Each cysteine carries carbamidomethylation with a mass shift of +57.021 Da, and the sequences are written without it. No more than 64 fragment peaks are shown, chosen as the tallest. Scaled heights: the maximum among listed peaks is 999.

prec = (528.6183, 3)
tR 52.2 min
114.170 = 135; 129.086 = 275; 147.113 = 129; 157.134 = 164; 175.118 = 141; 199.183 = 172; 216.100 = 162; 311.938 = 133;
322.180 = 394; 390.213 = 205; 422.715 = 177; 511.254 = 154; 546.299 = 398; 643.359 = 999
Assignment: ISQALEVAEPGVTNR
Match confidence: probable
Precursor error: +1.0 ppm
Cleavages seen: 4 of 14
From protein: Septation ring formation regulator EzrA (ezrA, Q04L94)
Protein positions: 547-561
Species: Streptococcus pneumoniae
Assignments:
175.12 → y(1)
216.10 → int SQ
322.18 → y(6)(2+)
390.21 → y(3)
546.30 → y(5)
643.36 → y(6)

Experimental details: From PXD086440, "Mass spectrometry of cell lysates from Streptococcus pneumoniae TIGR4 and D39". The study covers Streptococcus pneumoniae TIGR4 and Streptococcus pneumoniae D39. Sample conditions: strain: TIGR4; genotype: wild type; material: cell lysate; extract: size-exclusion fractions 4-5, >10 kDa, SDS-PAGE band. enzyme=trypsin. Which instrument? Q Exactive HF.